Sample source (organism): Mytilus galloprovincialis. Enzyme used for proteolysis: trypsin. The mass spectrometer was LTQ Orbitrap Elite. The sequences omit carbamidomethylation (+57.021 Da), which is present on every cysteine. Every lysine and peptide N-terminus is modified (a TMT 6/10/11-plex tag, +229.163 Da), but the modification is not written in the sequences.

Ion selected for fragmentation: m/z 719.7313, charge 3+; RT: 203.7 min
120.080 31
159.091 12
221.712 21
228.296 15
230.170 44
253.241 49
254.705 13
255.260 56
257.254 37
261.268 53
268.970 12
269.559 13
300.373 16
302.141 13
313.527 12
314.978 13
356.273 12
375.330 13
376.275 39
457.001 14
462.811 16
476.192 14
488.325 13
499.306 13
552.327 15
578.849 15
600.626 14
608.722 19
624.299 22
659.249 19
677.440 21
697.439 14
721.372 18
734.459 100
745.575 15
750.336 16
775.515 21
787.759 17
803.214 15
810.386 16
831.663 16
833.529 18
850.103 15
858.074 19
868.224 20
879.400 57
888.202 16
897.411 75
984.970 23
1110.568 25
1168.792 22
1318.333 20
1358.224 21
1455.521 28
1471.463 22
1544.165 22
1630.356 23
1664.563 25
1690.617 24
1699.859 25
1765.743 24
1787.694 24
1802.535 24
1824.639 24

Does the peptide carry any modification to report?
None to report.

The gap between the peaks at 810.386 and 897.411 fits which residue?
The gap comes to 87.025. The residue that fits is serine (S), residue mass 87.032.

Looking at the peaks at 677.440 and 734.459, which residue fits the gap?
The peaks are 57.019 apart, matching glycine (G) with residue mass 57.021.

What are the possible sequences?
SCFWSIVTNVGSTIK
ID confidence: 99%

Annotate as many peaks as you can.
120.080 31 imm(F)
159.091 12 imm(W)
221.712 21 ?
228.296 15 ?
230.170 44 cleaved tag
253.241 49 ?
254.705 13 ?
255.260 56 ?
257.254 37 ?
261.268 53 ?
268.970 12 ?
269.559 13 ?
300.373 16 ?
302.141 13 ?
313.527 12 ?
314.978 13 ?
356.273 12 ?
375.330 13 ?
376.275 39 y1
457.001 14 ?
462.811 16 ?
476.192 14 ?
488.325 13 ?
499.306 13 ?
552.327 15 ?
578.849 15 ?
600.626 14 ?
608.722 19 ?
624.299 22 b3
659.249 19 ?
677.440 21 y4
697.439 14 ?
721.372 18 ?
734.459 100 y5
745.575 15 ?
750.336 16 ?
775.515 21 ?
787.759 17 ?
803.214 15 ?
810.386 16 b4
831.663 16 ?
833.529 18 y6
850.103 15 ?
858.074 19 ?
868.224 20 ?
879.400 57 b5-H2O
888.202 16 ?
897.411 75 b5
984.970 23 ?
1110.568 25 ?
1168.792 22 ?
1318.333 20 ?
1358.224 21 ?
1455.521 28 ?
1471.463 22 ?
1544.165 22 ?
1630.356 23 ?
1664.563 25 ?
1690.617 24 ?
1699.859 25 ?
1765.743 24 ?
1787.694 24 ?
1802.535 24 ?
1824.639 24 ?